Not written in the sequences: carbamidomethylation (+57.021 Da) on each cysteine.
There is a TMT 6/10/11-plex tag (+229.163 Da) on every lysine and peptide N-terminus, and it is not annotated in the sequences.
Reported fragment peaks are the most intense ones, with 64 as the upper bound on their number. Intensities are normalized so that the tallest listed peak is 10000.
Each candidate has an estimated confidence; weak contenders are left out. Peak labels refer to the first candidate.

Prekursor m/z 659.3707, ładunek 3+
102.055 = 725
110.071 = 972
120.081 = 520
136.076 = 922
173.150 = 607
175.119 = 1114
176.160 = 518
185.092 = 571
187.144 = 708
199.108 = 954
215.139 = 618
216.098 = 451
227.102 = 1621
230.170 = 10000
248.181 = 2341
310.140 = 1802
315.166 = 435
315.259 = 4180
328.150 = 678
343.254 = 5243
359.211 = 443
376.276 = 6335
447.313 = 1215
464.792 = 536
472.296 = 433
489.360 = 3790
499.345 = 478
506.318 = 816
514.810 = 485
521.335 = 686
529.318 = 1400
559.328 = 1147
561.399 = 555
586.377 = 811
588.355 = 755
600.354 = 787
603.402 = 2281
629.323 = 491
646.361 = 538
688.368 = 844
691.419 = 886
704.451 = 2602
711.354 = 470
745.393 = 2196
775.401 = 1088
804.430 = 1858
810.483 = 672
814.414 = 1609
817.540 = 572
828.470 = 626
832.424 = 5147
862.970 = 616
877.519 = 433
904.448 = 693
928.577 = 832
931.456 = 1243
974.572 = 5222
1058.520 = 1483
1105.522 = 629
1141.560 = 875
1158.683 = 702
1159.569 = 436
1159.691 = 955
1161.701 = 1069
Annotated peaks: 376.28 y1; 489.36 y2; 603.40 y3; 704.45 y4; 817.54 y5; 343.25 b1; 472.30 b2; 559.33 b3; 688.37 b4; 745.39 b5; 832.42 b6; 1058.52 b8; 1159.57 b9; 586.38 y3-NH3; 814.41 b6-H2O; 1141.56 b9-H2O; 315.26 a1; 804.43 a6; 185.09 internal SP; 187.14 internal TL-CO; 199.11 internal PE-CO; 215.14 internal TL; 216.10 internal TN; 227.10 internal PE; 310.14 internal PET-H2O; 328.15 internal PET; 102.06 imm. E; 230.17 intact tag
Putative IDs:
* LESEGSPETLTNLK 99%
Formula: C80[13C]8H148N18[15N]2O30
Theoretical neutral mass: 1975.0879 Da
Matched intensity: 65%
Bonds covered: 12 of 13
Neutral mass: 1975.090 Da

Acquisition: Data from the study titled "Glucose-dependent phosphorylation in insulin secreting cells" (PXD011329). The sample derives from Rattus norvegicus. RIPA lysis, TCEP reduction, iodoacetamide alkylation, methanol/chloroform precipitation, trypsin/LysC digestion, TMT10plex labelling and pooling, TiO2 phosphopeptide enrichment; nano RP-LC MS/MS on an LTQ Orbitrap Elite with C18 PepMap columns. Sample conditions: strain: INS-1E; material: cell lysate; medium: Krebs-Ringer bicarbonate HEPES buffer; multiplexed conditions: high glucose 16.7 mM and low glucose 2.5 mM at 5, 30 and 60 min. Digestion was done with trypsin. Spectrometer: LTQ Orbitrap Elite.